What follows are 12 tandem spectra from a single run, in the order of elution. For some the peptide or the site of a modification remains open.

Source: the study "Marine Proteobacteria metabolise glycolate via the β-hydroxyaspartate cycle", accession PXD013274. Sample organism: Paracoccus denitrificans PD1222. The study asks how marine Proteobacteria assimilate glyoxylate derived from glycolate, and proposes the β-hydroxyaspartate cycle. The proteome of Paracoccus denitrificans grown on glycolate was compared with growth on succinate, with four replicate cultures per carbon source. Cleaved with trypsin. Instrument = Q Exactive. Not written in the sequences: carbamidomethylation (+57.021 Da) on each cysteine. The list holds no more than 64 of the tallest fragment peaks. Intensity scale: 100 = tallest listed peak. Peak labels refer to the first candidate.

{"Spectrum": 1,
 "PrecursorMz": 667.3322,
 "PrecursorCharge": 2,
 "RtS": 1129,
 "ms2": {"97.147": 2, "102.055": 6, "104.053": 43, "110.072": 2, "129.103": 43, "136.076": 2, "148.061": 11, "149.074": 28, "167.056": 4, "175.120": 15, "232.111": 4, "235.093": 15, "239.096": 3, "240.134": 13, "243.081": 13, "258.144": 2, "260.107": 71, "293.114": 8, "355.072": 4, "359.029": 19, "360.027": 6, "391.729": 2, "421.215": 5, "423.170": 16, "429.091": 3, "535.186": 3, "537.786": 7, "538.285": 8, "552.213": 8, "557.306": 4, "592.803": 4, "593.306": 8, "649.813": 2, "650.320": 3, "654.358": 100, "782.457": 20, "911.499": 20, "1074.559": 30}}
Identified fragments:
mz,ion
102.055,imm(E)
104.053,imm(M)
136.076,imm(Y)
175.120,y1
232.111,a2
240.134,int(EK-H2O)
243.081,b2-NH3
258.144,int(EK)
260.107,b2
293.114,int(YE)
391.729,y7(2+)
423.170,b3
535.186,b4-NH3
537.786,y9(2+)
538.285,y9(2+) iso1
552.213,b4
557.306,y5
592.803,y10-H2O(2+)
654.358,y6
782.457,y7
911.499,y8
1074.559,y9
Candidate sequences:
1. MQYEKPGPVER, 99%

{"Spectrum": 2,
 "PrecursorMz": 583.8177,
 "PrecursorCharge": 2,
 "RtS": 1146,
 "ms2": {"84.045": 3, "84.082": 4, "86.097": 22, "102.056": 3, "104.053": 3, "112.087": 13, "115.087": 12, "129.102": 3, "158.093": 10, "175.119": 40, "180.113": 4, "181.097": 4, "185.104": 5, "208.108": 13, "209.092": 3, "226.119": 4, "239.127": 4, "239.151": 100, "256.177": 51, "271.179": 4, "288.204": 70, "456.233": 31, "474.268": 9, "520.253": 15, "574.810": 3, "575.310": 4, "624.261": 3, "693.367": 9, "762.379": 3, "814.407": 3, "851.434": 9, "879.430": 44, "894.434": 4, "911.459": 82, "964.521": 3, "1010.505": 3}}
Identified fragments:
mz,ion
84.045,imm(E-H2O)
86.097,imm(L/I)
102.056,imm(E)
112.087,imm(R-NH3)
158.093,y1-NH3
175.119,y1
239.151,b2-NH3
256.177,b2
271.179,y2-NH3
288.204,y2
456.233,y8(2+)
474.268,y4
574.810,parent-H2O(2+)
575.310,parent-NH3(2+)
624.261,int(PPNEGE)
693.367,b6
814.407,y7
851.434,a8
879.430,b8
894.434,y8-NH3
911.459,y8
Candidate sequences:
1. VRPPNEGELR, 99%

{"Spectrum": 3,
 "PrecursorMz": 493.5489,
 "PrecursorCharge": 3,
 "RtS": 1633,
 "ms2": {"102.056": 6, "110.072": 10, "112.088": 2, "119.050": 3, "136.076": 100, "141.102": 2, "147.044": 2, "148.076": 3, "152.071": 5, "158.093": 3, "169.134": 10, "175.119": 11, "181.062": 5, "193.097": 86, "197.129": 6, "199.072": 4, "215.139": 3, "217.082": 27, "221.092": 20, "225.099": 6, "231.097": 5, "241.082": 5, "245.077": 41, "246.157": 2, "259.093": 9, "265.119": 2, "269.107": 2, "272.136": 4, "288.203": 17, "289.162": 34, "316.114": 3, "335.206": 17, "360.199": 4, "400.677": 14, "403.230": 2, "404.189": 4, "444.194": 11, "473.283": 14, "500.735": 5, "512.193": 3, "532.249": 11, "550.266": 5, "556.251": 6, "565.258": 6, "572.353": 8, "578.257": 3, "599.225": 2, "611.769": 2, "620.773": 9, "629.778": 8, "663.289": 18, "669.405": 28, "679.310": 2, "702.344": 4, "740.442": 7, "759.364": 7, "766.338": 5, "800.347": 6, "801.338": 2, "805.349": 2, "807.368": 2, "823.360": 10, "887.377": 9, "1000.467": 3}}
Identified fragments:
mz,ion
102.056,imm(E)
110.072,imm(H)
112.088,imm(R-NH3)
136.076,imm(Y)
158.093,y1-NH3
175.119,y1
193.097,a2
221.092,b2
225.099,int(SH)
231.097,int(EE-CO)
241.082,int(EE-H2O)
259.093,int(EE)
269.107,int(HM)
272.136,y2-NH3
289.162,y2
400.677,y6(2+)
404.189,y3
444.194,y7(2+)
500.735,y8(2+)
512.193,int(HMQD)
532.249,y4
556.251,y9-H2O(2+)
565.258,y9(2+)
620.773,y10-H2O(2+)
629.778,y10(2+)
663.289,y5
800.347,y6
887.377,y7
1000.467,y8
Candidate sequences:
1. GYEELSHMQDNR, 99%
Likely also present: DEAPVLNAR [z=2] - b2 245.077, y2 246.157, b3 316.114, y3 360.199, y4 473.283, y5 572.353, y6 669.405, y7 740.442

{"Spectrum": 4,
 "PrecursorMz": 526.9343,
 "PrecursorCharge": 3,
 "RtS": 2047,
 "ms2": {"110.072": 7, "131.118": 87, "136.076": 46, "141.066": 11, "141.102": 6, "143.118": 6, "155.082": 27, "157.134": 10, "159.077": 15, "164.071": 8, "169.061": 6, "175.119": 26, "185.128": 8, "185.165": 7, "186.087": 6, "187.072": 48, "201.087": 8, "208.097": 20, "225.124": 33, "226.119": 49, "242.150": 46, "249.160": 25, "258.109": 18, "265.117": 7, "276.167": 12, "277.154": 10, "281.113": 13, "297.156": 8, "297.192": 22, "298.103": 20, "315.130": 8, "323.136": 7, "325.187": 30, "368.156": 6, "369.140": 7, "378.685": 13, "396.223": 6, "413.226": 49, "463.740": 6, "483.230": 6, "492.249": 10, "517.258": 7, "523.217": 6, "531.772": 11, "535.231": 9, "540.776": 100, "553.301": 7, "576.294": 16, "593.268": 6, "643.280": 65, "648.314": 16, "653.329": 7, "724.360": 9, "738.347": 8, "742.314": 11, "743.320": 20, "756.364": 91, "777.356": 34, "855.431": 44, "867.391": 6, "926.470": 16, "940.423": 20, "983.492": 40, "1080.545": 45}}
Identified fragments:
mz,ion
110.072,imm(H)
155.082,int(PG)
159.077,int(GE-CO)
169.061,int(GE-H2O)
175.119,y1
186.087,int(QG)
187.072,int(GE)
201.087,int(EA)
225.124,b2-NH3
226.119,int(APG)
242.150,b2
258.109,int(GEA)
276.167,y2
297.156,int(APGA)
315.130,int(QGE)
325.187,int(PGAV)
378.685,y6(2+)
413.226,y3
463.740,y8(2+)
492.249,y9(2+)
531.772,y10-H2O(2+)
540.776,y10(2+)
553.301,int(PGAVLD)
576.294,y11(2+)
643.280,y5
653.329,b7
724.360,b8
738.347,y6-H2O
756.364,y6
855.431,y7
926.470,y8
983.492,y9
1080.545,y10
Candidate sequences:
1. LQGEAPGAVLDDHTR, 99%

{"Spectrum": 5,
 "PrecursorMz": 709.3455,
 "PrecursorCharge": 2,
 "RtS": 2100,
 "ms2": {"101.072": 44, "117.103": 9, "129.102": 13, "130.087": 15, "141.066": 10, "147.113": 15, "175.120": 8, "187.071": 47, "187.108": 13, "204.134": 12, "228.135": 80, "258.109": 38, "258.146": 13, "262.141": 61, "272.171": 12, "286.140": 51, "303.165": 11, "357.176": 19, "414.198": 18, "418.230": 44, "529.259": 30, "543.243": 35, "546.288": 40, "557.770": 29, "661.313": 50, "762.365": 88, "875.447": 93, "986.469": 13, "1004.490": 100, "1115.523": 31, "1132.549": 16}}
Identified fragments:
mz,ion
101.072,imm(Q)
129.102,y1-H2O
130.087,y1-NH3
147.113,y1
187.071,b2
228.135,int(VQ)
258.109,int(QE)
258.146,a3
262.141,y2
286.140,b3
357.176,int(VQE)
414.198,b4
418.230,y4
529.259,y5-NH3
543.243,b5
546.288,y5
557.770,y10-H2O(2+)
661.313,y6
762.365,y7
875.447,y8
1004.490,y9
1115.523,y10-NH3
1132.549,y10
Candidate sequences:
1. ADVQELTDQGVDK, 99%

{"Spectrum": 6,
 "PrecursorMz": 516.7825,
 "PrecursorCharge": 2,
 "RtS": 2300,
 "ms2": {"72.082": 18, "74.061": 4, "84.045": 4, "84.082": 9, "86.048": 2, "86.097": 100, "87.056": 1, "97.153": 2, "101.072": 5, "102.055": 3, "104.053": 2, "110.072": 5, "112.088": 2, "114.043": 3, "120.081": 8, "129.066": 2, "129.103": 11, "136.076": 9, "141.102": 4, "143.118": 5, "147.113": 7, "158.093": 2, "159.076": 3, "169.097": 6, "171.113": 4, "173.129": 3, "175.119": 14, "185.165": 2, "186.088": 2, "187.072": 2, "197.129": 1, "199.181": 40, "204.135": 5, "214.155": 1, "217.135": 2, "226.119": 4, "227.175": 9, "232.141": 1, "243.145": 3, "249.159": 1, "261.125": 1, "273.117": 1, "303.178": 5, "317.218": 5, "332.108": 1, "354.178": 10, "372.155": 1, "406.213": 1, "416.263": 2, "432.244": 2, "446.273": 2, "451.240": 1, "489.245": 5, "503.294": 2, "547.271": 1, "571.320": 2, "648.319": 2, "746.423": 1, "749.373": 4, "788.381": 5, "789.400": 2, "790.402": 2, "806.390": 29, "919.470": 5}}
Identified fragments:
mz,ion
74.061,imm(T)
84.082,imm(K-NH3)
86.097,imm(L/I)
129.103,y1-H2O
143.118,int(LG-CO)
147.113,y1
159.076,int(GT)
171.113,int(LG)
199.181,a2
204.135,y2
227.175,b2
317.218,y3
332.108,int(TDD)
432.244,y4
547.271,y5
648.319,y6
749.373,y7
788.381,y8-H2O
806.390,y8
919.470,y9
Candidate sequences:
1. LLGTTDDLGK, 99%

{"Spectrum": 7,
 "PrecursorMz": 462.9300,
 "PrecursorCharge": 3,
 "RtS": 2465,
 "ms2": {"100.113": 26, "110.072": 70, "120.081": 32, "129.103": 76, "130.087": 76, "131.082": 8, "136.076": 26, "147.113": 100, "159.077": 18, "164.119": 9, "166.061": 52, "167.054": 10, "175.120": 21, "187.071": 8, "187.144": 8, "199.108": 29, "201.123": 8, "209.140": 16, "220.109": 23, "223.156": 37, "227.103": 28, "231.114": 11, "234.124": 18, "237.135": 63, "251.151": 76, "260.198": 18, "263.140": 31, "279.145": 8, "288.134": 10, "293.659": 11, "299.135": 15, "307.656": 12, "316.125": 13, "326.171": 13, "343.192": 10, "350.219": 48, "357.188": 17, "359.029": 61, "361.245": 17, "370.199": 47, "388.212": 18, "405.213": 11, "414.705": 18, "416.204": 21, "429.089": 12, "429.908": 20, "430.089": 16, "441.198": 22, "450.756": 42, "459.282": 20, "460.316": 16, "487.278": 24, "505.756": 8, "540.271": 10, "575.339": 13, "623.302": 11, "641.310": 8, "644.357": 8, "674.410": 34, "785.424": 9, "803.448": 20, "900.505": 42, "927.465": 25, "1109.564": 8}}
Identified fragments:
mz,ion
110.072,imm(H)
129.103,y1-H2O
130.087,y1-NH3
147.113,y1
199.108,int(PE-CO)
201.123,int(VT)
209.140,a2
223.156,int(HL-CO)
227.103,int(PE)
237.135,b2
251.151,int(HL)
260.198,y2
326.171,int(PEV)
350.219,b3
357.188,b6(2+)
361.245,y3
388.212,int(HLH)
429.908,y11(3+)
441.198,int(PEVD)
450.756,y8(2+)
459.282,a4
460.316,y4
487.278,b4
540.271,int(PEVDV)
575.339,y5
644.357,y11(2+)
674.410,y6
803.448,y7
900.505,y8
927.465,b8
Candidate sequences:
1. VHLHPEVDVTIK, 99%

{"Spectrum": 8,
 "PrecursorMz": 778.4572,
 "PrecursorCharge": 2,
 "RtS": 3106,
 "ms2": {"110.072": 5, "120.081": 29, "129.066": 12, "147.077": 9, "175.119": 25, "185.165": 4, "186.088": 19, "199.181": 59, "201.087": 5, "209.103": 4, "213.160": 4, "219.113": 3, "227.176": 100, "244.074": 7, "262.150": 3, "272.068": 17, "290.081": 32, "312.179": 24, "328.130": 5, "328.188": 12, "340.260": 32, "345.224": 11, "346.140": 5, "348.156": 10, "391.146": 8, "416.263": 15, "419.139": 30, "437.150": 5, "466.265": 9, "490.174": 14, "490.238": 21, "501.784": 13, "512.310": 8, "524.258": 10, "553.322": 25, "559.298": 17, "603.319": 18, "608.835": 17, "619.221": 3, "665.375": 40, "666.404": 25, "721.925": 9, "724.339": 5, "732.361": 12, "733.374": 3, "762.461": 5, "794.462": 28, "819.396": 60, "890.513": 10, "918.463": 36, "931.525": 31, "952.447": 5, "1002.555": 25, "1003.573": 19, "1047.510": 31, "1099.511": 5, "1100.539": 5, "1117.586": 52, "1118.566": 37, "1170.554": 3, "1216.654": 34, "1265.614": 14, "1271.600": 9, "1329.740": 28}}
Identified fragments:
mz,ion
110.072,imm(H)
129.066,int(AG)
175.119,y1
185.165,int(IV-CO)
199.181,a2
209.103,int(AH)
213.160,int(IV)
227.176,b2
328.188,int(IVD)
340.260,b3
345.224,y3
416.263,y4
466.265,y8(2+)
501.784,y9(2+)
553.322,y5
559.298,y10(2+)
608.835,y11(2+)
665.375,y12(2+)
666.404,y6
794.462,y7
890.513,b8
931.525,y8
1002.555,y9
1117.586,y10
1216.654,y11
1329.740,y12
Candidate sequences:
1. IIIVDAHQIHAGIR, 99%
Likely also present: ECFAEVSELGGNSR [z=2] - y2 262.150, b2 290.081, b3 437.150, y5 490.238, y6 603.319, y7 732.361, y8 819.396, y9 918.463, y10 1047.510, y12 1265.614

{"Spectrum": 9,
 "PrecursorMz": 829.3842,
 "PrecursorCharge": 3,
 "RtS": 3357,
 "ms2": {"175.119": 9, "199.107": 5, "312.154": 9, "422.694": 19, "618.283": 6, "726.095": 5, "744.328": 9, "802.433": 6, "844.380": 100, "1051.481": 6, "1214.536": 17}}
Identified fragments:
mz,ion
175.119,y1
422.694,y8(2+)
618.283,y6
844.380,y8
1214.536,b10
Candidate sequences:
1. EYGDRVETTYIESVPEGADAER, 60%
2. another sequence or form, 40%

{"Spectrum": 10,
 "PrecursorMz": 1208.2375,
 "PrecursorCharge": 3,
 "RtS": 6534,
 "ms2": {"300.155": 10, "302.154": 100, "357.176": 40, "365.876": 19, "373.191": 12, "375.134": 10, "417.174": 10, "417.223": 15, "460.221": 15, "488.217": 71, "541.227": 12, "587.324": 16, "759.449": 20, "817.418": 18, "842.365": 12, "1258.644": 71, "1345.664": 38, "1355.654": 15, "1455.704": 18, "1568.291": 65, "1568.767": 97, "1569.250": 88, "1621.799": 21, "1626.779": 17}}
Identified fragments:
mz,ion
300.155,int(LAD)
302.154,b3
357.176,int(GLAD)
373.191,b4
417.223,y4
460.221,a5
488.217,b5
541.227,int(FYTE)
587.324,y6
817.418,y8
842.365,b9
1258.644,y13
1345.664,y14
1355.654,y25(2+)
1621.799,y16
Candidate sequences:
1. MGLADPEGAALYSFYTEGKFESPGSSITEGIGQGR, 90%

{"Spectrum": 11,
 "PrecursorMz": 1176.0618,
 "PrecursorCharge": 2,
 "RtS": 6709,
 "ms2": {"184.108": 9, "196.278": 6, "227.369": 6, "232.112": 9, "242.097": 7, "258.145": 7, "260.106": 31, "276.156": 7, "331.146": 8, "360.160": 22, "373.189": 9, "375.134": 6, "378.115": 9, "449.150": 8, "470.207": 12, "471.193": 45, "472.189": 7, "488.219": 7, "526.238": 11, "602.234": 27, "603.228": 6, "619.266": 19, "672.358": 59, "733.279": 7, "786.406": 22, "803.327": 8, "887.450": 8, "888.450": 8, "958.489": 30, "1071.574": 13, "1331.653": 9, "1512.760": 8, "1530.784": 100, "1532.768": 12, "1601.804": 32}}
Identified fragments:
mz,ion
232.112,a2
242.097,b2-H2O
258.145,y2-H2O
260.106,b2
276.156,y2
360.160,int(MID)
373.189,b3
378.115,int(DMM)
449.150,int(DMMA)
470.207,b4-H2O
471.193,b4-NH3
488.219,b4
602.234,b5-NH3
619.266,b5
672.358,y6
733.279,b6-NH3
786.406,y7
803.327,b7-H2O
887.450,y8
888.450,y8 iso1
958.489,y9
1071.574,y10
1512.760,y14-H2O
1530.784,y14
1601.804,y15
Candidate sequences:
1. QMIDMMAPTNFLATNPDALEK, 99%

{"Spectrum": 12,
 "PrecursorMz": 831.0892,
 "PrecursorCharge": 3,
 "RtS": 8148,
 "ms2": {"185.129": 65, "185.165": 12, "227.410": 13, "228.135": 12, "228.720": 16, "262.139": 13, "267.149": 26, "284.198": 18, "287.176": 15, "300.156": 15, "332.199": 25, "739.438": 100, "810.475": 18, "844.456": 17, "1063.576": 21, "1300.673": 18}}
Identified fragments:
mz,ion
185.129,b2
262.139,y2
284.198,int(ALV)
332.199,b3
739.438,y7
810.475,y8
1300.673,y12
Candidate sequences:
1. IAFFFDEAHLLFDDAPPALVDK, 90%